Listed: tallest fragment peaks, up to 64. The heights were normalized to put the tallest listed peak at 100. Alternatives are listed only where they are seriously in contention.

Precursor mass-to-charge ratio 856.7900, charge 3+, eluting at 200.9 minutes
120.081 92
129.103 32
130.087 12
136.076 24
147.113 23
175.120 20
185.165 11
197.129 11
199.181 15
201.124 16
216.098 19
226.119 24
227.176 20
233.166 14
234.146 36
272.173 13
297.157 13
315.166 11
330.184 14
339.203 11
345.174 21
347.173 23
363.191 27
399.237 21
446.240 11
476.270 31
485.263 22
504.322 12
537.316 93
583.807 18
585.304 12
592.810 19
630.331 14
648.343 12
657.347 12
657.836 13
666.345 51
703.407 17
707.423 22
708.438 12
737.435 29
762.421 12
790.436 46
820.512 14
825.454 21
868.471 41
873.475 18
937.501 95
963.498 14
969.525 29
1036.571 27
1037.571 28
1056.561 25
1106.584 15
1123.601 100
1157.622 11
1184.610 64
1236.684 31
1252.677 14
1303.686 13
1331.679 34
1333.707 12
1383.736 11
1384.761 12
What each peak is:
147.113 → y_1+ +K
234.146 → y_2+ +S
363.191 → y_3+ +E
476.270 → y_4+ +L
703.407 → y_6+ +NL
790.436 → y_7+ +S
937.501 → y_8+ +F
1036.571 → y_9+ +V
1123.601 → y_10+ +S
1236.684 → y_11+ +I
1383.736 → y_12+ +F
399.237 → b_3+ +ELR
737.435 → b_6+ +PQL
868.471 → b_7+ +M
969.525 → b_8+ +T
485.263 → b_8++
1056.561 → b_9+ +S
1184.610 → b_10+ +Q
592.810 → b_10++
1331.679 → b_11+ +F
666.345 → b_11++
129.103 → y_1-H2O+
130.087 → y_1-NH3+
345.174 → y_3-H2O+
1106.584 → y_10-NH3+
963.498 → y_17-H2O++
583.807 → b_10-H2O++
657.347 → b_11-H2O++
657.836 → b_11-NH3++
1303.686 → a_11+
199.181 → LL-CO internal
201.124 → IS internal
216.098 → SQ internal
226.119 → PQ internal
227.176 → LL internal
297.157 → SNL-H2O internal
315.166 → SNL internal
339.203 → PQL internal
120.081 → imm. F
1037.571 → y_9+ M+1
Candidate: ELRPQLMTSQFISVFSNLLESK selected as M+1
Confidence in the match: 90%
Mods: none | Molecular formula: C115H187N29O35S | Calculated mass: 2566.3465 Da | Matched intensity: 73% | Cleavages seen: 16 of 21 | Protein match: Protein zer-1 homolog (ZER1, Q7Z7L7) | Location: 603-624 | Observed mass: 2567.348 Da (M+1 peak) | Order not shown by the fragments: E1-R3, P4-L6, N17-L18

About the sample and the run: The sample was prepared from Homo sapiens. Proteolysis: trypsin. Fragmentation type: HCD.